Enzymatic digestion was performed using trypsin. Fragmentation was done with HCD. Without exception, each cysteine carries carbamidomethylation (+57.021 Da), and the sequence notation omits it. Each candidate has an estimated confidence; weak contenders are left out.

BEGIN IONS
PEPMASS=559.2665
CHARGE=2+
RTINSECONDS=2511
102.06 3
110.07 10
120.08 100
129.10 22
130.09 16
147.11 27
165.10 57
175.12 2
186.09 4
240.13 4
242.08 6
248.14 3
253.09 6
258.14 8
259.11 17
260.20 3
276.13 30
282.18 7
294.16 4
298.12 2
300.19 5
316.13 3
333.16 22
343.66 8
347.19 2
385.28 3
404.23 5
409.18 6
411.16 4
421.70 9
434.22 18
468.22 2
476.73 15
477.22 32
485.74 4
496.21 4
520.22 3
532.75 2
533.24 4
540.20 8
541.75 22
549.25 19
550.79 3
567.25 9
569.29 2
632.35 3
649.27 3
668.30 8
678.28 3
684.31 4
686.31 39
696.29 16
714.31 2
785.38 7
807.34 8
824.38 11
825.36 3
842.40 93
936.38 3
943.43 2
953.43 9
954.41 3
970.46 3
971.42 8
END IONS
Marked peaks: 147.11: y(1) +K; 347.19: y(3) +AE; 434.22: y(4) +S; 549.25: y(5) +D; 686.31: y(6) +H; 343.66: y(6)^2; 785.38: y(7) +V; 842.40: y(8) +G; 421.70: y(8)^2; 970.46: y(9) +Q; 485.74: y(9)^2; 276.13: b(2) +FQ; 333.16: b(3) +G; 569.29: b(5) +VH; 684.31: b(6) +D; 971.42: b(9) +SAE; 129.10: y(1)-H2O; 130.09: y(1)-NH3; 258.14: y(2)-H2O; 668.30: y(6)-H2O; 476.73: y(9)-H2O^2; 477.22: y(9)-NH3^2; 259.11: b(2)-NH3; 316.13: b(3)-NH3; 248.14: a(2); 943.43: a(9); 253.09: internal-HD; 294.16: internal-GVH; 409.18: internal-GVHD; 411.16: internal-HDSA; 102.06: E immonium; 110.07: H immonium; 120.08: F immonium
Proposed peptide: FQGVHDSAEK
Match confidence: firm
Modified residues: none; Molecular formula: C48H72N14O17; Theoretical neutral mass: 1116.5200 Da; Share of listed intensity explained: 72%; Bond coverage: 8 of 9; Peptide ends: one end was not made by the enzyme